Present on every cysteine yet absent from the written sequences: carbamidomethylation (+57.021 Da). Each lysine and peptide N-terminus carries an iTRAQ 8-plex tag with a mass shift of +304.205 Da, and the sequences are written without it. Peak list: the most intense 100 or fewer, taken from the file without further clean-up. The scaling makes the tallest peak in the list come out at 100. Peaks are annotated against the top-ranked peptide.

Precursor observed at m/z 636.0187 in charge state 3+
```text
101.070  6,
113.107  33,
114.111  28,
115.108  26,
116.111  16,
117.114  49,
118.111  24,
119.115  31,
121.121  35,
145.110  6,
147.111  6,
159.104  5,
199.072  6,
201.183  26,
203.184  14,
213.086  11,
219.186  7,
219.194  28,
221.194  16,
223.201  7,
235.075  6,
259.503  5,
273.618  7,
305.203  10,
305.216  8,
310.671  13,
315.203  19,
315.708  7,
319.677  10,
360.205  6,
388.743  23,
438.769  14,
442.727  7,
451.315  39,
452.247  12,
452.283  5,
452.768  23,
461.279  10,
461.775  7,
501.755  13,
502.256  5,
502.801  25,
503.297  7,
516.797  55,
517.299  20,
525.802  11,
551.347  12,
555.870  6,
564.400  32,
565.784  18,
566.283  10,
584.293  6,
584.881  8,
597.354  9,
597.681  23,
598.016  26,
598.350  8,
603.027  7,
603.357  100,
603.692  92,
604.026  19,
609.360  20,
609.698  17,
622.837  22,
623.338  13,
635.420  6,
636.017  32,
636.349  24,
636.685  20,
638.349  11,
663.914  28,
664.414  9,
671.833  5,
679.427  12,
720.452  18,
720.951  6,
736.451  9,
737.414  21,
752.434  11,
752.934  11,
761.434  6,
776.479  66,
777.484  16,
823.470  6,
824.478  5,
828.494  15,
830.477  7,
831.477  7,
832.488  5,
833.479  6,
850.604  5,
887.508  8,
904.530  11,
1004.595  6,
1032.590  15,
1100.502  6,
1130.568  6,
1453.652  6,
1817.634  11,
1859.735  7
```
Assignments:
y1 +K: 451.315
y2 +L: 564.400
y3 +D: 679.427
y4 +P: 776.479
y4++: 388.743
y5 +Q: 904.530
y5++: 452.768
y6 +Q: 1032.590
y6++: 516.797
b5++: 501.755
b6 +Q: 1130.568
b6++: 565.784
b8++ +PD: 671.833
y5-NH3: 887.508
b3-H3PO4++: 315.203
b8-H3PO4++: 622.837
p-H3PO4+++: 603.357
p+++: 636.017
internal-PD: 213.086
imm. Q: 101.070
cleaved tag: 305.216
tag reporter: 113.107
tag reporter: 114.111
tag reporter: 115.108
tag reporter: 116.111
tag reporter: 117.114
tag reporter: 118.111
tag reporter: 119.115
tag reporter: 121.121
b3-H3PO4++ M+1: 315.708
b5++ M+1: 502.256
y6++ M+1: 517.299
b6++ M+1: 566.283
p-H3PO4+++ M+1: 603.692
p-H3PO4+++ M+2: 604.026
b8-H3PO4++ M+1: 623.338
p+++ M+1: 636.349
p+++ M+2: 636.685
y4 M+1: 777.484
Best candidate: RVS(ph)FQQPDLK
Match confidence: near certain, 99%
Elemental formula: C68[13C]14H137N22[15N]2O25P
Theoretical neutral mass: 1905.0335 Da
Bonds covered: 6 of 9
Observed mass: 1905.034 Da

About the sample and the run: The sample was sourced from Phaeodactylum tricornutum. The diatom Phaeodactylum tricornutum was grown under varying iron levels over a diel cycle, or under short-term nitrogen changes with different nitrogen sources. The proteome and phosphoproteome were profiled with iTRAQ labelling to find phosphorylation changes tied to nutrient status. Sample conditions: material: cells; fraction: fraction 3. The data come from LTQ Orbitrap Velos.